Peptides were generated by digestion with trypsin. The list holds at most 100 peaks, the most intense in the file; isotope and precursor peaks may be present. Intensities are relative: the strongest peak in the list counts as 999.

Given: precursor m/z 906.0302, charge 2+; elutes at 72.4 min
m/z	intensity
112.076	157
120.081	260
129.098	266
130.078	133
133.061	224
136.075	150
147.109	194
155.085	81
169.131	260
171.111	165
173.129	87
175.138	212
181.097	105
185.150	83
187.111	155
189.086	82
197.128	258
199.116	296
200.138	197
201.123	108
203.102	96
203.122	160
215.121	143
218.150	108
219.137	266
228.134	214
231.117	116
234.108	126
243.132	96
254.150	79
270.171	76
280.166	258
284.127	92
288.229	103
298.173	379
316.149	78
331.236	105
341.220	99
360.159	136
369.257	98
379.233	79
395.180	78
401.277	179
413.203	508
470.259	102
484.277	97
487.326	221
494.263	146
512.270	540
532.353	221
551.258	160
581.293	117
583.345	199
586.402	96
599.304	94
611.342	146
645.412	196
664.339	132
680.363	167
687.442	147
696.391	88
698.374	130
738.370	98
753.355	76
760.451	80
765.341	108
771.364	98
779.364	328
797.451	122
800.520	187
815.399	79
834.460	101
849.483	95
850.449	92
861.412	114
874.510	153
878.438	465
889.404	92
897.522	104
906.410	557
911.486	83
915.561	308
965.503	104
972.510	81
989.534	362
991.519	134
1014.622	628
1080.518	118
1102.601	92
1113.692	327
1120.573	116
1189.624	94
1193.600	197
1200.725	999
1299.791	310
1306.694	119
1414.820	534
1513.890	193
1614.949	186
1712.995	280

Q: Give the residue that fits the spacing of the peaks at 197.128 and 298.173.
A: The gap is 101.045, which matches threonine (T), residue mass 101.048.

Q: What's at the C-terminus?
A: Lysine (K)

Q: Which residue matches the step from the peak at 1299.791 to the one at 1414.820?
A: Peak-to-peak difference 115.029; matches aspartate (D), residue mass 115.027.

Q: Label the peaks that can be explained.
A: a2 169.131 | b2 197.128 | y2-17 201.123 | y2 218.150 | b3-18 280.166 | b3 298.173 | internal-TVD 316.149 | y3 331.236 | internal-K(+27.99)LA 341.220 | b4-18 379.233 | internal-PTVD 413.203 | a5 484.277 | y4 487.326 | b5-18 494.263 | b5 512.270 | a6 583.345 | y5 586.402 | internal-PTVDVS 599.304 | b6 611.342 | b7-18 680.363 | y6 687.442 | b7 698.374 | b8 797.451 | y7 800.520 | precursor-17^2 897.522 | y8 915.561 | y9 1014.622 | y10 1113.692 | y11 1200.725 | y12 1299.791 | y13 1414.820 | y14 1513.890 | y15 1614.949

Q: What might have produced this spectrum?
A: VPTVDVSVVDLTVK(+27.99)LAK (confidence 90%)

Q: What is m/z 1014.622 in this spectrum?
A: The signal at m/z 1014.622 is annotated y9: the last 9 residues (VDLTVKLAK), charge 1+.

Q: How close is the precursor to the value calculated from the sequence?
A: theoretical_mz=906.0299; error=+0.4 ppm.

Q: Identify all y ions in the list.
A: y2, y3, y4, y5, y6, y7, y8, y9, y10, y11, y12, y13, y14 and y15.